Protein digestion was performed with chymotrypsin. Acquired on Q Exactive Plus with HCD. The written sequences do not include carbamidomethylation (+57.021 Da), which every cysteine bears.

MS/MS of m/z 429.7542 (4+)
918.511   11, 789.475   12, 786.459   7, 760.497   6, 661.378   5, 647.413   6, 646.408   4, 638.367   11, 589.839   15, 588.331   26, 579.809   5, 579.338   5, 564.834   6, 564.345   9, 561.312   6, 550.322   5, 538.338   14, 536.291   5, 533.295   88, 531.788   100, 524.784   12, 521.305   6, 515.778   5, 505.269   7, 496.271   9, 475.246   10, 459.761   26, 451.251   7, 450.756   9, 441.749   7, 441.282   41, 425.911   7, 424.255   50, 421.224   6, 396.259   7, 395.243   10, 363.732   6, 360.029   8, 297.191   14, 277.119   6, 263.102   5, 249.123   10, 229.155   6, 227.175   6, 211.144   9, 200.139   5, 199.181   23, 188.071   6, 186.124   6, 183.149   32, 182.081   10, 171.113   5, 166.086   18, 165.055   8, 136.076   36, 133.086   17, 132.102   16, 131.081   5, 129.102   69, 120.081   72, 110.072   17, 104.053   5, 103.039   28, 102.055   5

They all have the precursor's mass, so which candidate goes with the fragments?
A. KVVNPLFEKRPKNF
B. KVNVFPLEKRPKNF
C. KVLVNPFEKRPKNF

A fits best. The b and y ions that match come to 13 for A, 11 for B and 8 for C.

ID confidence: very strong, 99%
Assigned peaks: 166.086 = y1, 505.269 = y4, 661.378 = y5, 789.475 = y6, 395.243 = y6^2, 918.511 = y7, 459.761 = y7^2, 533.295 = y8^2, 589.839 = y9^2, 638.367 = y10^2, 425.911 = y10^3, 441.282 = b4, 538.338 = b5, 263.102 = y2-NH3, 450.756 = y7-H2O^2, 451.251 = y7-NH3^2, 524.784 = y8-NH3^2, 211.144 = b2-NH3, 424.255 = b4-NH3, 521.305 = b5-NH3, 249.123 = internal FE-CO, 277.119 = internal FE, 561.312 = internal FEKR, 102.055 = imm(E), 120.081 = imm(F)